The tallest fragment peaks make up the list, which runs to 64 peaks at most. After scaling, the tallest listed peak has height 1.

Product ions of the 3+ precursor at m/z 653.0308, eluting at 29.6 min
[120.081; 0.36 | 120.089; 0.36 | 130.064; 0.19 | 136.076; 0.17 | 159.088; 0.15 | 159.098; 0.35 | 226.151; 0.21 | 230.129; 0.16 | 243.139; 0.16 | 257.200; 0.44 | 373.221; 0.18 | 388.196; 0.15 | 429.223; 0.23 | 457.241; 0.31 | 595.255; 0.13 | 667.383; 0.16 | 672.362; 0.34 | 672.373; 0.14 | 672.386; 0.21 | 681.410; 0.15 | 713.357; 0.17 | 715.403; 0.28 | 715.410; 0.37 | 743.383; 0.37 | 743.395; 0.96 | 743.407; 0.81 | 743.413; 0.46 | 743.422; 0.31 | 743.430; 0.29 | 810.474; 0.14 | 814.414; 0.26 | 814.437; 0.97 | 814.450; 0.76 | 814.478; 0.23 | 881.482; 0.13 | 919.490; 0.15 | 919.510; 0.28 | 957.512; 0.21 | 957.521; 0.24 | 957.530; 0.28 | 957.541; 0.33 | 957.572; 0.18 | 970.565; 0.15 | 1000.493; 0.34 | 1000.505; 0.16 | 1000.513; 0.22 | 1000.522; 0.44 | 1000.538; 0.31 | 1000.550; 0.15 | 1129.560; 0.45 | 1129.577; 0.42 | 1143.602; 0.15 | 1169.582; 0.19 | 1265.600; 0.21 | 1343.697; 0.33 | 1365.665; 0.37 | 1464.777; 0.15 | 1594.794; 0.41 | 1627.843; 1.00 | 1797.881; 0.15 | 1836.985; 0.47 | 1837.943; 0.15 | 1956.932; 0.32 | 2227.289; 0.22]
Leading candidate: FPKTQILEWAAERGPIT, probable, 90%
Mods: none
Calculated mass: 1956.0469 Da
Precursor mass error: +12.1 ppm
Protein match: Endoglin (ENG, P17813)
Taxon: Homo sapiens
Observed mass: 1956.071 Da
Peak annotations: 1627.843 b_14, 814.437 y_8, 743.407 y_7, 1129.560 y_10, 1000.522 y_9, 715.410 b_6, 120.081 imm. F, 957.541 b_8, 457.241 b_4-NH3, 919.510 b_16++, 373.221 b_3, 1143.602 b_9, 810.474 b_7-H2O, 672.373 y_6

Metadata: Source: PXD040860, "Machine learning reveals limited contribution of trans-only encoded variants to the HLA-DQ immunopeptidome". Species: Homo sapiens. Sample details: run type: fraction series; strain: IHW09084; material: HLA-homozygous B lymphoblastoid cells; medium: RPMI with 15% fetal bovine serum and sodium pyruvate; extract: HLA-DQ-bound peptides (SPVL3 antibody affinity eluate); fraction: RP-HPLC fraction 24. The workflow contained no protease digestion step. The instrument in this experiment was TripleTOF 5600.